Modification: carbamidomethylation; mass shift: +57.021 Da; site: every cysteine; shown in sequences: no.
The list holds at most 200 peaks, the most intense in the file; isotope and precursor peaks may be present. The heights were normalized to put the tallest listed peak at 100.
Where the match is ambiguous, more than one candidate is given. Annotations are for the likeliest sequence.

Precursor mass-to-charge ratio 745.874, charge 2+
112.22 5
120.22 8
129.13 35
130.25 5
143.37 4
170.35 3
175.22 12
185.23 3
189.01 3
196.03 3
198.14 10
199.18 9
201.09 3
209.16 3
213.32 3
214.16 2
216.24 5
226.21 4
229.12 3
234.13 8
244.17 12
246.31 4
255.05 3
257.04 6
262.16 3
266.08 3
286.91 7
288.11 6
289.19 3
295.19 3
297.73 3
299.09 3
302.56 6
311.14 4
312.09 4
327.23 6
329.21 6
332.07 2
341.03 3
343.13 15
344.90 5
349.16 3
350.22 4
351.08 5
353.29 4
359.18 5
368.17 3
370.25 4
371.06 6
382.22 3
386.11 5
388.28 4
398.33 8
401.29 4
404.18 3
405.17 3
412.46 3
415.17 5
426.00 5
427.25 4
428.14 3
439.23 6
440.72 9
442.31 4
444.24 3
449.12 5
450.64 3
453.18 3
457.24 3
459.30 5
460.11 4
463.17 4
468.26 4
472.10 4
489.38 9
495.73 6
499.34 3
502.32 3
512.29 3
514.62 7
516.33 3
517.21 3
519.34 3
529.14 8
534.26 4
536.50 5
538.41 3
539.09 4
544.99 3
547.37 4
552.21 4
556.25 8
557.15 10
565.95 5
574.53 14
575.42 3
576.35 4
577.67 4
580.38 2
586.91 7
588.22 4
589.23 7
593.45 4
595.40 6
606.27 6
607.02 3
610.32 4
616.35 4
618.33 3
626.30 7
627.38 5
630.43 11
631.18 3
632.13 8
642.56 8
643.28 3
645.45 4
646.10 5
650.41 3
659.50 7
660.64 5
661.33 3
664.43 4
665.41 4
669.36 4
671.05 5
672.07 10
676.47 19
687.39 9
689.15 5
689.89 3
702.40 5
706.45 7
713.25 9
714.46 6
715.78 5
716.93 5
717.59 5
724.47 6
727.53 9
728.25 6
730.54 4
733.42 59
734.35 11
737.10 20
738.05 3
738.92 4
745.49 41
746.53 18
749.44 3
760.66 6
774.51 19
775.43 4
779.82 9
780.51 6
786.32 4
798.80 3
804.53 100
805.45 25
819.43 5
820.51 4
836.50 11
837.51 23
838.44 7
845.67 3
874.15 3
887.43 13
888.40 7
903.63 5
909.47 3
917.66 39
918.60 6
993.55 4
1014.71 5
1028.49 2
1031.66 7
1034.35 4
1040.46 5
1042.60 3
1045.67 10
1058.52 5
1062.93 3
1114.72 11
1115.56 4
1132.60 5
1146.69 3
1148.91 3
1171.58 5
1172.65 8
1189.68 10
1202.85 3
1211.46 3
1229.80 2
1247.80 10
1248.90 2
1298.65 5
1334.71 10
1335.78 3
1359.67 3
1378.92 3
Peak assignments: y1 at 175.22 | y3 at 388.28 | y4 at 502.32 | b6 at 574.53 | b6 13C at 575.42 | y6 at 676.47 | b7 at 687.39 | y7 at 733.42 | y7 13C at 734.35 | p-H2O^2 at 737.10 | y8 at 804.53 | y8 13C at 805.45 | y9 at 917.66 | y9 13C at 918.60 | y10 at 1045.67 | y11-H2O at 1114.72 | y12 at 1189.68
Sequence: IGMGSQIAGSSNVNR (99%)
Matched intensity: 26% | Backbone bonds with an ion: 9 of 14 | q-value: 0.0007 | Source protein: UDP-3-O-acylglucosamine N-acyltransferase (lpxD, A9W4H0) | Neutral mass: 1489.733 Da | Stretches of unproven order: I1-M3, G4-S5, V13-N14

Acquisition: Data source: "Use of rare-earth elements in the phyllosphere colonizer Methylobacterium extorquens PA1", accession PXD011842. Organism of origin: Methylorubrum extorquens PA1. Conditions of this sample: strain: PA1; material: bacterial cells. The protease used was trypsin. The mass spectrometer used was Orbitrap Fusion, with HCD as the fragmentation method. Fragment tolerance: 0.5 m/z.